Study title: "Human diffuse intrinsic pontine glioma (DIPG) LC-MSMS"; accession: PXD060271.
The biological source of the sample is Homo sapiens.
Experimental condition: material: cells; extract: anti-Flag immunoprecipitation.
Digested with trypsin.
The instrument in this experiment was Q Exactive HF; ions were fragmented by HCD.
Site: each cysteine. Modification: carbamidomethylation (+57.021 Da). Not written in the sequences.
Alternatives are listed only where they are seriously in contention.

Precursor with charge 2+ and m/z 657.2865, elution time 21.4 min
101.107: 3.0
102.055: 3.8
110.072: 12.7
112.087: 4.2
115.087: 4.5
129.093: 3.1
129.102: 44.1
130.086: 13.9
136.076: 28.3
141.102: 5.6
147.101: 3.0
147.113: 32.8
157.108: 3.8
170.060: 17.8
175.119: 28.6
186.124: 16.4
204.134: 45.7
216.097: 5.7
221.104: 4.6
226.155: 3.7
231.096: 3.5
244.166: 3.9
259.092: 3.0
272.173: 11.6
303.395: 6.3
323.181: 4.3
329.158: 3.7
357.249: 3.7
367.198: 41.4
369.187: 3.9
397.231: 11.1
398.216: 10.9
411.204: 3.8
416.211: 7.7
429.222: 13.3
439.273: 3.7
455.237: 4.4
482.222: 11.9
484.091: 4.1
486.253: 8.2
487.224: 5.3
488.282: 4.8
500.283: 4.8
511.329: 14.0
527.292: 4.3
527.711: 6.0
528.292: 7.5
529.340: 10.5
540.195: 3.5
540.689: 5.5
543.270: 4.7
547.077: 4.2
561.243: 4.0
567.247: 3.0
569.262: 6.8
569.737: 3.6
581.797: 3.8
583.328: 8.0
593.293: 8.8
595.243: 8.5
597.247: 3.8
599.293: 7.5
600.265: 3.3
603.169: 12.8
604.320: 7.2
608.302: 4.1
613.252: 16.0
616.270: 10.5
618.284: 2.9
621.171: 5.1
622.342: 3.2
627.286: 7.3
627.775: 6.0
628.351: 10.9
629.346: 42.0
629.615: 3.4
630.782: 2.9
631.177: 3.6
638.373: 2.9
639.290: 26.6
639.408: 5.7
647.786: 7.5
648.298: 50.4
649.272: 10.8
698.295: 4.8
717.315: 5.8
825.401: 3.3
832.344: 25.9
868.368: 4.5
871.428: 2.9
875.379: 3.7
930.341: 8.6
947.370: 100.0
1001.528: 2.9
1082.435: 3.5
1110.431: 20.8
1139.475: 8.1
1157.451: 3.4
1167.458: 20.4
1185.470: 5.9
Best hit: RSNEETDDYGK 99%
PTMs: none; Formula: C52H80N16O24; Intensity explained: 44%; Bonds covered: 8 of 10; Protein match: Cyclin-dependent kinase 12 (CDK12, Q9NYV4)
Marked peaks: 147.113 [y1] | 204.134 [y2] | 367.198 [y3] | 482.222 [y4] | 597.247 [y5] | 698.295 [y6] | 1157.451 [y10] | 487.224 [b4] | 616.270 [b5] | 717.315 [b6] | 832.344 [b7] | 947.370 [b8] | 1110.431 [b9] | 1167.458 [b10] | 129.102 [y1-H2O] | 130.086 [y1-NH3] | 186.124 [y2-H2O] | 930.341 [b8-NH3] | 1082.435 [a9] | 101.107 [immonium K] | 102.055 [immonium E] | 112.087 [immonium R-NH3] | 136.076 [immonium Y]